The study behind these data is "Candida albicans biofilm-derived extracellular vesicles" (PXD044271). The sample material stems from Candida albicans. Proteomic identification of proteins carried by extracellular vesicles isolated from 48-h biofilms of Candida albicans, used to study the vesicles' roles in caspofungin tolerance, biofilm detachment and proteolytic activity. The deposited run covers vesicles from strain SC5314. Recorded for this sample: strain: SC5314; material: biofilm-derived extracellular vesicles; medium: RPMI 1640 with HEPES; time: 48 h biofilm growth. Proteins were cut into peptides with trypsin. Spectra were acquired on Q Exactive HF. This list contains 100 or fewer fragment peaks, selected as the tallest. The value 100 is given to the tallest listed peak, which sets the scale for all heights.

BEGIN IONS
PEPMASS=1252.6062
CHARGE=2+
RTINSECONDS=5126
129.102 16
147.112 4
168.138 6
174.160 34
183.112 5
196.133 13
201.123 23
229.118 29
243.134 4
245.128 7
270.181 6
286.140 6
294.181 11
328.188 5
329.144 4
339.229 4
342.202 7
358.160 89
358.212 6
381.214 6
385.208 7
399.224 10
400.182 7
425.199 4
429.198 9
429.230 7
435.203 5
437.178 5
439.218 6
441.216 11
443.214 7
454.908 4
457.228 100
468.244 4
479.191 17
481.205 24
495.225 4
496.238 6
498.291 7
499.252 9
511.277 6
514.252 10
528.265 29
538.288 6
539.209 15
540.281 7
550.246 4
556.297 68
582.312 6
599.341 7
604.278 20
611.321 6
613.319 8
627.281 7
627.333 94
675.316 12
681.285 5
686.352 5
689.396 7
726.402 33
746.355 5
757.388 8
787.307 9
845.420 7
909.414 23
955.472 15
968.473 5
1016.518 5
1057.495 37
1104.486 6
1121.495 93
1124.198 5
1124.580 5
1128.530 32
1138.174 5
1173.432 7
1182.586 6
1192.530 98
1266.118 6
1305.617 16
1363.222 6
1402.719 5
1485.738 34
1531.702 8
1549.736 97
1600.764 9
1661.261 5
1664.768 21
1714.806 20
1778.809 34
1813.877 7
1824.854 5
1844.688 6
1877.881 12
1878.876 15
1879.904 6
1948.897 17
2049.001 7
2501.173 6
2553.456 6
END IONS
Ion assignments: y1 (147.112), y2 (294.181), y3 (441.216), y4 (604.278), y5 (675.316), y6 (746.355), y7 (909.414), y9 (1121.495), y10 (1192.530), y11 (1305.617), y13 (1549.736), y14 (1664.768), y15 (1778.809), y16 (1877.881), y17 (1948.897), b2 (229.118), b3 (358.160), b4 (457.228), b5 (556.297), b6 (627.333), b7 (726.402), b9 (955.472), y1-H2O (129.102), y4-CH4SO (540.281), y5-CH4SO (611.321), y7-CH4SO (845.420), y9-CH4SO (1057.495), y10-CH4SO (1128.530), y13-CH4SO (1485.738), y14-CH4SO (1600.764), y15-CH4SO (1714.806), y16-CH4SO (1813.877), b4-H2O (439.218), b5-H2O (538.288), a2 (201.123), a4 (429.230), a6 (599.341), internal IE (243.134), internal PF (245.128), internal VVA (270.181), internal EVV (328.188), internal VND (329.144), internal IEV (342.202), internal PFI (358.212), internal EVVA (399.224), internal AVND (400.182), internal PDYAAY (681.285), y16 isotope (1878.876)
Rank 1: DIEVVAVNDPFIAPDYAAYM(+15.99)FK
Confidence in the match: 99%
Close rivals: -
Calculated mass: 2503.1981 Da | Error: -0.1 ppm | Matched intensity: 75% | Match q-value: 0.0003 | From protein: Glyceraldehyde-3-phosphate dehydrogenase (TDH3, Q5ADM7) | Species: Candida albicans | Order taken from the database: D1-I2, P10-F11, P14-D15